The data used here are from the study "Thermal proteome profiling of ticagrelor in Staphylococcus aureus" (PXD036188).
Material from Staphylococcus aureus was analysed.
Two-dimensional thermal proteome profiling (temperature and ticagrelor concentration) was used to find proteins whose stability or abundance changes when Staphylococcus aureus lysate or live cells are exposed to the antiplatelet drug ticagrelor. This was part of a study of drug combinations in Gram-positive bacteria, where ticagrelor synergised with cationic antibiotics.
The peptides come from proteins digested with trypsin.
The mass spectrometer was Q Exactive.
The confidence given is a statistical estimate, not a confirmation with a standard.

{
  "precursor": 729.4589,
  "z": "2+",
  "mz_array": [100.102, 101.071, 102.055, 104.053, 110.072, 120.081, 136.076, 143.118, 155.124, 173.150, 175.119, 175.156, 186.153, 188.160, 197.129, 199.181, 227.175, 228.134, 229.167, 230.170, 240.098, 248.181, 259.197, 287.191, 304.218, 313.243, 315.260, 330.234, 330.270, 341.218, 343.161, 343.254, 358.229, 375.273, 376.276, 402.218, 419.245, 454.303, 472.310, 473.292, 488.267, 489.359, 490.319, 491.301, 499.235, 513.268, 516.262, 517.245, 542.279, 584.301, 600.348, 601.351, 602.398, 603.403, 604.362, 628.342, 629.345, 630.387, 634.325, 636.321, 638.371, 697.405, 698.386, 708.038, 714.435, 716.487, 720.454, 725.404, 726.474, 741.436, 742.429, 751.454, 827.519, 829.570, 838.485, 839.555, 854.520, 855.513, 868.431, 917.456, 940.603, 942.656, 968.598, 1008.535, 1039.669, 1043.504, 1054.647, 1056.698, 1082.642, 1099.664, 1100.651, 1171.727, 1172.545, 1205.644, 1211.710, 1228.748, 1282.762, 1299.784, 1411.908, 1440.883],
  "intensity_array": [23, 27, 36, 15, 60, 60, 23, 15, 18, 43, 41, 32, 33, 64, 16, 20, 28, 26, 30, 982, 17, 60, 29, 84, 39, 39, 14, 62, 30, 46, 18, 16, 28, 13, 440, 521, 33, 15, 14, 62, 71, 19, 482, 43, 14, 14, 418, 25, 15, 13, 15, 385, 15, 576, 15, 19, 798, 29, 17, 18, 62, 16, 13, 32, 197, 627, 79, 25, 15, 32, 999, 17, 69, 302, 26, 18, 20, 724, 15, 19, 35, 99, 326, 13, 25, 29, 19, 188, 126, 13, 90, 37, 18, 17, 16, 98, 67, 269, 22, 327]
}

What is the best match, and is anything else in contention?
- (+229.16)-GDNLIIINK(+229.16) (prob. 99%)

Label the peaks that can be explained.
199.181,int LI-CO
227.175,int LI
228.134,int NL
230.170,whole tag
259.197,a(1)
287.191,b(1)
341.218,int NLI
343.161,int DNL
376.276,y(1)
402.218,b(2)
454.303,int NLII
472.310,y(2)-H2O
473.292,y(2)-NH3
488.267,a(3)
490.319,y(2)
499.235,b(3)-NH3
516.262,b(3)
601.351,a(4)
603.403,y(3)
629.345,b(4)
714.435,a(5)
716.487,y(4)
720.454,precursor-H2O++
725.404,b(5)-NH3
742.429,b(5)
827.519,a(6)
829.570,y(5)
838.485,b(6)-NH3
855.513,b(6)
940.603,a(7)
942.656,y(6)
968.598,b(7)
1039.669,y(7)-NH3
1054.647,a(8)
1056.698,y(7)
1082.642,b(8)
1171.727,y(8)

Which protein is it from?
NAD-dependent protein deacetylase (cobB, P66815), residues 208 to 216.

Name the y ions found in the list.
y1, y2, y3, y4, y5, y6, y7 and y8.

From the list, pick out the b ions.
b1, b2, b3, b4, b5, b6, b7 and b8.